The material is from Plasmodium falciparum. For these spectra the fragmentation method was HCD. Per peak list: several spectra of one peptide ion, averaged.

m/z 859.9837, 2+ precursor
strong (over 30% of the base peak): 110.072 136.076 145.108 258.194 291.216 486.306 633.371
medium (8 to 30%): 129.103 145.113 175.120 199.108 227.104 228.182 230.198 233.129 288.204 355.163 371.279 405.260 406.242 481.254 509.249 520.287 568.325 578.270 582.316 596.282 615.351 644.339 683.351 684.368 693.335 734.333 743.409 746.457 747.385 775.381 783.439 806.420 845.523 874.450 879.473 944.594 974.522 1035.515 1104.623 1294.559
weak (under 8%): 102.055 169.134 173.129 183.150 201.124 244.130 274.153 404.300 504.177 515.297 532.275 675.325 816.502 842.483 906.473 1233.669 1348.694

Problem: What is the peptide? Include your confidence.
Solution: [iTRAQ4plex]-LIDEC[Carbamidomethyl]VVILNDK[iTRAQ4plex], probability 0.99

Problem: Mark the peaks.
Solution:
102.055  imm(E)
145.108  intact tag
230.198  a1
258.194  b1
291.216  y1
371.279  b2
406.242  y2
486.306  b3
504.177  internal DEC[Carbamidomethyl]V
520.287  y3
615.351  b4
633.371  y4
746.457  y5
747.385  a5
775.381  b5
845.523  y6
874.450  b6
944.594  y7
1104.623  y8
1233.669  y9
1348.694  y10

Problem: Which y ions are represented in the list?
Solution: y1, y2, y3, y4, y5, y6, y7, y8, y9 and y10.

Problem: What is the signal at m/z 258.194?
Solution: The ion b1 gives the peak at m/z 258.194; it corresponds to the first residue (L), charge 1+.

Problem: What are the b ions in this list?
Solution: b1, b2, b3, b4, b5 and b6.